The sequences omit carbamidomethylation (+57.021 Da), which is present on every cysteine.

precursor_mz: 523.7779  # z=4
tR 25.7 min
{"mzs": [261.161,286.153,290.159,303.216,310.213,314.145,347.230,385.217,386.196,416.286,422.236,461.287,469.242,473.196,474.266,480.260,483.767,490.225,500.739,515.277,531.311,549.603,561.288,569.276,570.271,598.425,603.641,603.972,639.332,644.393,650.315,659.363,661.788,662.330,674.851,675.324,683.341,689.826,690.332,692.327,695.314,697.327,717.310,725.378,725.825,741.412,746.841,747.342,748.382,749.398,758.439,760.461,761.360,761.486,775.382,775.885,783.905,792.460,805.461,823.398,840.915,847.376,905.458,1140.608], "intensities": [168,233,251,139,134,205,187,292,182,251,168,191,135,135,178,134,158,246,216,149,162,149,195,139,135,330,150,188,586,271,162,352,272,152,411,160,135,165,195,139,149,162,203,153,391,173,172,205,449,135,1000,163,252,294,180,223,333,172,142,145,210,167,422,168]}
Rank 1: AIVGANAFAHSSGIHQDGVIK
How sure: 0.99
Modified residues: none
Calculated monoisotopic mass: 2091.0861 Da
Matched intensity: 28%
Backbone bonds with an ion: 11 of 20
Neutral mass: 2091.082 Da
Stretches of unproven order: A1-V3, G4-A5, G13-H15, G18-K21
Peak identities:
314.145  int(GANA)
416.286  y_4
483.767  y_9^2
531.311  y_5
603.641  y_18^3
603.972  y_18^3 13C
639.332  y_12^2
659.363  y_6
674.851  y_13^2
748.382  y_14^2
775.382  y_15-NH3^2
775.885  y_15-NH3^2 13C
783.905  y_15^2
840.915  y_16^2
1140.608  y_11

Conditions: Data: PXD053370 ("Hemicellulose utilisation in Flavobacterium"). The sample was obtained from Flavobacterium sp. F52. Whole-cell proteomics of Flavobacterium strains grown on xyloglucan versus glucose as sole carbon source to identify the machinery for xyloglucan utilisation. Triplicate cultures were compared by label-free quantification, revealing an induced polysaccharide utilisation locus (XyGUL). The sample: material: whole cells; medium: minimal A medium with glucose. The digesting enzyme was trypsin. The spectra were recorded on Orbitrap Fusion.